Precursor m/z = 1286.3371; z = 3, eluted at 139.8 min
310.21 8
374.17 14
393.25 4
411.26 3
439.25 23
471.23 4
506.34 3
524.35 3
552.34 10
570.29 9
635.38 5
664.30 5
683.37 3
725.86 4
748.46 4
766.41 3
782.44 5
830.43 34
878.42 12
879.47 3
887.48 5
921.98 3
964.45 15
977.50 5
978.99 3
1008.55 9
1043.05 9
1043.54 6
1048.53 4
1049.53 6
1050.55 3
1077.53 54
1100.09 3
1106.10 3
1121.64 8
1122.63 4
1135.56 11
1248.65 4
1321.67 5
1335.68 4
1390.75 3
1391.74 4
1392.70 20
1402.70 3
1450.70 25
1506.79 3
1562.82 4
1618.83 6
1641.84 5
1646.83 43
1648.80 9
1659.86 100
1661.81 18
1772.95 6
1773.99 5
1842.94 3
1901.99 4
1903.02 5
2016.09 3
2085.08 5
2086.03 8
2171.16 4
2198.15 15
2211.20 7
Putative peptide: YGIRDEMVLPFEPVPVLEIPGIGSLSAVTLC(cam)DELK (confidence 0.99)
Modified residues: carbamidomethylation on C31
Error: -3.8 ppm
Matched intensity: 77%
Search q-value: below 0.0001
Residues the ladder does not order: Y1-V8, P10-F11, P13-V14, P15-V16, G21-I22, T29-L30, C31-K35
Explained peaks: int VLP at 310.21; int PFE at 374.17; int PVPV at 393.25; int PVLE at 439.25; int PFEP at 471.23; int PVPVL at 506.34; int PVLEI at 552.34; int PVPVLE at 635.38; y5 at 664.30; b12 2+ at 725.86; y16 2+ at 830.43; y7 at 878.42; b16 2+ at 921.98; b8 at 964.45; y8 at 977.50; b18 2+ at 1043.05; y9 at 1048.53; b9 at 1077.53; y21 2+ at 1106.10; y10 at 1135.56; y11 at 1248.65; b11 at 1321.67; y12 at 1335.68; y26 2+ at 1390.75; y13 at 1392.70; b12 at 1450.70; y15 at 1562.82; a14 at 1618.83; y16-H2O at 1641.84; b14 at 1646.83; y16 at 1659.86; y17 at 1772.95; b16 at 1842.94; y18 at 1901.99; b18 at 2085.08; b19 at 2198.15; y21 at 2211.20

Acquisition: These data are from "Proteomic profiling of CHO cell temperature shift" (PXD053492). The origin of the sample is Cricetulus griseus. Sample details: strain: CHO-K1 (monoclonal antibody producing); material: cells; medium: SFM-II; treatment: 37 °C (no shift). Digestion was done with trypsin. Setup: Orbitrap Eclipse, HCD.